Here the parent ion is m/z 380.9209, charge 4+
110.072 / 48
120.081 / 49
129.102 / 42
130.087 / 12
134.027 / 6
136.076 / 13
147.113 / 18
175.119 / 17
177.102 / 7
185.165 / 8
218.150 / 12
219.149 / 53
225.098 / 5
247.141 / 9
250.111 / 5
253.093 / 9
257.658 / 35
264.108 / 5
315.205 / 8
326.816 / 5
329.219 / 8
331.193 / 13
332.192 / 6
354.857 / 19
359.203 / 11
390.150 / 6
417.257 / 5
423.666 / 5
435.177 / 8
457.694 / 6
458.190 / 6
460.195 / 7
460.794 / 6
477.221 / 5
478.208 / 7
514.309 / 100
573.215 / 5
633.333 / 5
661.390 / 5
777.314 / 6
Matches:
#1 S(+27.99)HHHGFDADRDAK - weak
#2 (+27.99)-SHHHGFDADRDAK - very weak
Species: Mus musculus
Annotation, taking the likeliest candidate: Imm-H = 110.072, Imm-F = 120.081, y1-H2O = 129.102, y1-NH3 = 130.087, y1 = 147.113, y2 = 218.150, a2 = 225.098, b2 = 253.093, b4 2+ = 264.108, b3 = 390.150, b7 2+ = 423.666, b11 3+ = 435.177

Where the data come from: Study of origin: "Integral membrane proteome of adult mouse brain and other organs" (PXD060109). Material from Mus musculus was analysed. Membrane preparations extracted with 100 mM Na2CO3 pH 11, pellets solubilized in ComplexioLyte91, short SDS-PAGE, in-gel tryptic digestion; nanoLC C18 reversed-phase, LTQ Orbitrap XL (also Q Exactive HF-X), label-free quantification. The digesting enzyme was trypsin.